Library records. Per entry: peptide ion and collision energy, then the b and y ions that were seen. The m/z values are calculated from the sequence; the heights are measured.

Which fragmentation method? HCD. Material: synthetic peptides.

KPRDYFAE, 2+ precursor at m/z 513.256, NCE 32
148.060[709] (y1), 219.098[480] (y2), 226.155[190] (b2), 249.145[10] (b4(2+)), 330.677[80] (b5(2+)),
382.256[30] (b3), 404.211[390] (b6(2+)), 439.730[460] (b7(2+)), 497.283[140] (b4), 660.346[190] (b5),
800.357[70] (y6), 807.415[539] (b6), 878.452[380] (b7), 897.410[999] (y7)

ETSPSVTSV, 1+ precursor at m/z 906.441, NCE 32
205.118[140] (y2), 231.098[50] (b2), 306.166[130] (y3), 318.130[100] (b3), 405.234[90] (y4),
502.214[90] (b5), 589.319[999] (y6), 601.283[150] (b6), 676.351[140] (y7), 702.330[100] (b7)

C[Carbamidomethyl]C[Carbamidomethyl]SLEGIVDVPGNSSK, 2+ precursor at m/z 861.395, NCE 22
147.113[10] (y1), 321.069[80] (b2), 408.101[60] (b3), 492.241[20] (y5), 521.185[80] (b4),
589.294[999] (y6), 650.227[210] (b5), 688.362[110] (y7), 707.249[30] (b6), 803.389[250] (y8),
820.333[230] (b7), 902.458[390] (y9), 919.401[160] (b8), 1015.542[50] (y10), 1034.428[140] (b9),
1072.563[280] (y11), 1133.497[430] (b10), 1201.606[160] (y12), 1314.690[20] (y13), 1401.722[70] (y14)

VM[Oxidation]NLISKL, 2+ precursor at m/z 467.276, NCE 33
132.102[230] (y1), 247.111[768] (b2), 260.197[538] (y2), 347.229[999] (y3), 361.154[672] (b3),
417.741[135] (y7(2+)), 460.313[538] (y4), 474.238[577] (b4), 573.397[269] (y5), 587.322[96] (b5),
674.354[38] (b6), 687.440[884] (y6), 834.475[596] (y7)